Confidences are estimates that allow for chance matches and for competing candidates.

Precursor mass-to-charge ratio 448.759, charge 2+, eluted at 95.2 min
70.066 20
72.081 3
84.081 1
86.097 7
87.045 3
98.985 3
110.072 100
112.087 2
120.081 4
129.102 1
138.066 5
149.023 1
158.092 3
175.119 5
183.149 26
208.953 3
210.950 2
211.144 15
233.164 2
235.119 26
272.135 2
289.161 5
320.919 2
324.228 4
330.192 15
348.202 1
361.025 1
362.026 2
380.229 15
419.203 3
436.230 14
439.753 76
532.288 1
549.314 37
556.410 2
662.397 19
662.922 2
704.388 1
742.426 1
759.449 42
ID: HPILFGGR
Probability correct: 99%
Molecular formula: C42H65N13O9
Bonds covered: 6 of 7
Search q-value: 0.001
Peptide ends: one end was not made by the enzyme
Order taken from the database: none
Peak labels:
70.066 20 Imm-P
72.081 3 unknown
84.081 1 unknown
86.097 7 Imm-L/I
87.045 3 unknown
98.985 3 unknown
110.072 100 Imm-H
112.087 2 Imm-R-NH3
120.081 4 Imm-F
129.102 1 unknown
138.066 5 unknown
149.023 1 unknown
158.092 3 y1-NH3
175.119 5 y1
183.149 26 int. PI-CO
208.953 3 unknown
210.950 2 unknown
211.144 15 int. PI
233.164 2 unknown
235.119 26 b2
272.135 2 y3-NH3
289.161 5 y3
320.919 2 unknown
324.228 4 int. PIL
330.192 15 b3-H2O
348.202 1 b3
361.025 1 unknown
362.026 2 unknown
380.229 15 y7 2+
419.203 3 y4-NH3
436.230 14 y4
439.753 76 prec-H2O 2+
532.288 1 y5-NH3
549.314 37 y5
556.410 2 unknown
662.397 19 y6
662.922 2 unknown
704.388 1 b7-H2O
742.426 1 y7-NH3
759.449 42 y7

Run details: The sample was sourced from Arabidopsis thaliana. Experimental condition: material: seedling nuclei; time: 10 days old; genotype: DEK3-GFP wild type; treatment: GFP immunoprecipitation; extract: anti-GFP pull-down of cross-linked nuclear extract. Enzymatic digestion was performed using trypsin. Fragmentation was carried out by HCD, with Q Exactive as the instrument.